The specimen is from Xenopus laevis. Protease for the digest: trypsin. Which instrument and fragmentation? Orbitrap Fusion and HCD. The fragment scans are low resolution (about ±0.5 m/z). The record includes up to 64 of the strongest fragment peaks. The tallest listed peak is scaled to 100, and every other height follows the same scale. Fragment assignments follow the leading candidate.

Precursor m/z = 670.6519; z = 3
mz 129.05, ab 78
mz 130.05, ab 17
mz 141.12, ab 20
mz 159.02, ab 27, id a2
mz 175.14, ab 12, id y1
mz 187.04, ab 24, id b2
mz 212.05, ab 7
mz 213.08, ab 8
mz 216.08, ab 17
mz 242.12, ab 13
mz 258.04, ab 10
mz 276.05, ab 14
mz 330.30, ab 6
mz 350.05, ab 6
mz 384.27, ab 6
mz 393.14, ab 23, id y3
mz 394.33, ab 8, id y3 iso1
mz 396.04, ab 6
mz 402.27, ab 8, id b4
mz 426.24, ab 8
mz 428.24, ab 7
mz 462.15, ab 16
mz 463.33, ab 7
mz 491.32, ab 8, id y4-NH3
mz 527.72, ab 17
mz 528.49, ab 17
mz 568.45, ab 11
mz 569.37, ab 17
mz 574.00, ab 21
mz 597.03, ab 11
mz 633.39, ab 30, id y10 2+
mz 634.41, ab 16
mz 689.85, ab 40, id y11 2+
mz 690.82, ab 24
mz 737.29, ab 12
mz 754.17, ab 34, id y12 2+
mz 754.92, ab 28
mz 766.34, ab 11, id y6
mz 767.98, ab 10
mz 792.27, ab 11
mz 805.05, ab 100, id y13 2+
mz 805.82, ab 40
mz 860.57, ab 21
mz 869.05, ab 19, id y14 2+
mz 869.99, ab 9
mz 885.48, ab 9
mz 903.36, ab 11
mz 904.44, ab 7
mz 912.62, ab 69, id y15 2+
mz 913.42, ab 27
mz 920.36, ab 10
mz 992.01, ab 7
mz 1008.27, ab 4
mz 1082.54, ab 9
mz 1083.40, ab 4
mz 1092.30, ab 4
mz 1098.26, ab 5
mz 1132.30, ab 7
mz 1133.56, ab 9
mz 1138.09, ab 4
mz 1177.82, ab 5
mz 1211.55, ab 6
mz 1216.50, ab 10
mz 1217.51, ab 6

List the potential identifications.
#1 GESQTEIEITREEDFAR [0.99]

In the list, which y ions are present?
y1, y3, y6, y10, y11, y12, y13, y14 and y15.